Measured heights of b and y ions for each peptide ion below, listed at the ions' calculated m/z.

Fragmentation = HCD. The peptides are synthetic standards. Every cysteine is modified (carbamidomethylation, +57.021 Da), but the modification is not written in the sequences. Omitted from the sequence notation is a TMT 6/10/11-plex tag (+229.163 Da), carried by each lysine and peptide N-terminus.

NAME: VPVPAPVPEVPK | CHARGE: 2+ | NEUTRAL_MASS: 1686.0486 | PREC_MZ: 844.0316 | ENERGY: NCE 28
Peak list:
329.239	999 "b1"
473.328	649 "y2"
798.492	559 "y5"
525.360	490 "b3"
581.855	340 "y9^2+"
679.916	330 "y11^2+"
1162.703	260 "y9"
1358.824	250 "y11"
994.613	210 "y7"
693.450	170 "b5"
889.571	130 "b7"
572.397	120 "y3"
1214.735	110 "b10"
426.291	60 "b2"
497.810	60 "y7^2+"
1115.666	60 "b9"
376.276	30 "y1"
533.329	20 "y8^2+"
1065.651	20 "y8"
631.390	10 "y10^2+"
897.561	10 "y6"

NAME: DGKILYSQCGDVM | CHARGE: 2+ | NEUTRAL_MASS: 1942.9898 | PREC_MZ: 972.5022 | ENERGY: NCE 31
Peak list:
848.442	999 "b11^2+"
897.977	200 "b12^2+"
345.197	170 "b1"
762.418	120 "b9^2+"
574.858	110 "b6^2+"
682.403	90 "b8^2+"
790.929	70 "b10^2+"
985.645	70 "b5"
618.374	50 "b7^2+"
872.561	50 "b4"
1148.708	40 "b6"
759.477	30 "b3"
249.127	20 "y2"
1235.740	20 "b7"
581.206	10 "y5"

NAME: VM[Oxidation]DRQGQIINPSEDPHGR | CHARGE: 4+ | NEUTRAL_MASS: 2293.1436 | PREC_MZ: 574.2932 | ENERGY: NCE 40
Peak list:
466.252	999 "y4"
530.774	619 "b7^2+"
587.316	310 "b8^2+"
700.880	160 "b10^2+"
233.630	140 "y4^2+"
175.119	130 "y1"
894.406	130 "y8"
369.199	120 "y3"
643.858	110 "b9^2+"
797.354	110 "y7"
232.140	100 "y2"
710.322	90 "y6"
466.745	80 "b6^2+"
581.279	60 "y5"
185.103	50 "y3^2+"
329.239	40 "b1"
447.707	40 "y8^2+"
1008.449	40 "y9"
374.205	20 "b4^2+"
476.274	20 "b2"
591.301	20 "b3"
1060.541	20 "b7"
438.234	10 "b5^2+"
749.406	10 "b11^2+"
1173.625	10 "b8"

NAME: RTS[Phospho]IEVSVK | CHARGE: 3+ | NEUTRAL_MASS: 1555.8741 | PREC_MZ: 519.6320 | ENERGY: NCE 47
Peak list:
376.276	999 "y1"
562.376	739 "y3"
475.344	300 "y2"
661.445	210 "y4"
193.639	190 "b1^2+"
244.163	120 "b2^2+"
790.487	80 "y5"
327.662	70 "b3^2+"
386.271	60 "b1"
448.726	60 "b5^2+"
487.319	50 "b2"
452.289	30 "y6^2+"
903.571	20 "y6"

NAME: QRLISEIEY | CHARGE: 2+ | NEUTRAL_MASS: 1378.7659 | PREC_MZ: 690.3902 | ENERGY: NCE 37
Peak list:
478.790	999 "b6^2+"
956.573	579 "b6"
599.853	460 "b8^2+"
535.332	260 "b7^2+"
182.081	180 "y1"
414.269	90 "b5^2+"
1069.657	80 "b7"
1198.699	60 "b8"
370.753	50 "b4^2+"
514.330	40 "b2"
740.498	40 "b4"
827.530	40 "b5"
1022.552	40 "y8"
358.229	30 "b1"
627.414	30 "b3"
311.124	20 "y2"

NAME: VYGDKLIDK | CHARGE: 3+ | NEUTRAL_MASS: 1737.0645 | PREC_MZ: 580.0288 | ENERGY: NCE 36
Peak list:
537.868	999 "y5^2+"
376.276	845 "y1"
329.239	461 "b1"
664.350	461 "b4"
681.905	461 "b8^2+"
705.424	461 "y8^2+"
491.303	230 "y2"
567.850	230 "b6^2+"
624.392	230 "b7^2+"
492.302	154 "b2"
511.308	154 "b5^2+"
604.387	154 "y3"
623.892	154 "y7^2+"
717.471	77 "y4"

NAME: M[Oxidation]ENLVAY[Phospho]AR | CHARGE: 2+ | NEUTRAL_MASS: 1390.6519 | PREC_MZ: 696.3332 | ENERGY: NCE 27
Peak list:
175.119	999 "y1"
560.223	460 "y4"
377.206	390 "b1"
659.291	390 "y5"
506.248	350 "b2"
832.444	350 "b5"
733.375	260 "b4"
886.418	260 "y7"
246.156	210 "y2"
489.186	210 "y3"
620.291	160 "b3"
1217.547	160 "b8"
903.481	150 "b6"
772.375	120 "y6"
1015.461	100 "y8"
1146.510	70 "b7"